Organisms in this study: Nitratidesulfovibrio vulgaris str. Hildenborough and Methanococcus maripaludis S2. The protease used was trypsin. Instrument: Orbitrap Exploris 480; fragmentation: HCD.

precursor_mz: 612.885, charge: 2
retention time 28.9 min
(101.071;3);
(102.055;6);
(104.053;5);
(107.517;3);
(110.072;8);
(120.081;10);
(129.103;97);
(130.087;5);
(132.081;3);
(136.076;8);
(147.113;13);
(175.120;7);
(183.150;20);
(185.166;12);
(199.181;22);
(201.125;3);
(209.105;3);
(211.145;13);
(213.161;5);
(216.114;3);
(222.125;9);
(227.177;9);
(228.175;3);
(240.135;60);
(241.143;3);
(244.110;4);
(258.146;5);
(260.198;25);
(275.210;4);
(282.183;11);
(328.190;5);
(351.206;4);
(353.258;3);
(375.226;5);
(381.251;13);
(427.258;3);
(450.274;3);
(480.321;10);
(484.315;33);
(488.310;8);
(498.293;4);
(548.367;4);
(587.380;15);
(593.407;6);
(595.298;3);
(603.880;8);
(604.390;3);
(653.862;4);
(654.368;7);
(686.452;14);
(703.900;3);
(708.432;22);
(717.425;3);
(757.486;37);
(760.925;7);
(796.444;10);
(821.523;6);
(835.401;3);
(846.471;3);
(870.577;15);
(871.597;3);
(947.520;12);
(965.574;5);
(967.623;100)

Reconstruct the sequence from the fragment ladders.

Charge 2+ and m/z 612.885 put the neutral mass of the precursor at 1223.755 Da.

y series | from C-terminus | start H2O + H+ (19.018):
y1 147.113: +128.095 = K
y2 260.198: +113.085 = L/I
y3 375.226: +115.028 = D
y4 488.310: +113.084 = L/I
y5 587.380: +99.070 = V
y6 686.452: +99.072 = V
y7 757.486: +71.034 = A
y8 870.577: +113.091 = L/I
y9 967.623: +97.046 = P
Whole peptide (MH+) minus the last y ion: 257.14 = perhaps E + K, or R + T (order unknown)

b ions, from the N-terminus, starting at a proton (1.007):
b2 258.146: +257.139 = perhaps E + K, or R + T (order unknown)
b? 965.574: +707.428 = a gap (residues unknown)
Step from the last b ion to MH+ less water: 241.18 = perhaps K + L/I (order unknown)

Sequence with mass gaps: {257.139}PLAVVLDLK. Each L may be isoleucine.

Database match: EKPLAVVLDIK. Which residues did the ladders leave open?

257.139 Da is EK, whose residues add up to 257.138.
Peptide mass: 1223.749 Da (calculated).

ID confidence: 99%
Identified fragments:
102.055 a1
129.103 y1-H2O
130.087 y1-NH3
147.113 y1
183.150 internal PL-CO
185.166 internal VL-CO
211.145 internal PL
213.161 internal VL
240.135 b2-H2O
258.146 b2
260.198 y2
282.183 internal PLA
328.190 internal VLD
375.226 y3
381.251 internal PLAV
427.258 internal VVLD
450.274 b4-H2O
480.321 internal PLAVV
484.315 y9 2+
488.310 y4
548.367 y10 2+
587.380 y5
593.407 internal PLAVVL
603.880 precursor-H2O 2+
686.452 y6
757.486 y7
870.577 y8
965.574 b9
967.623 y9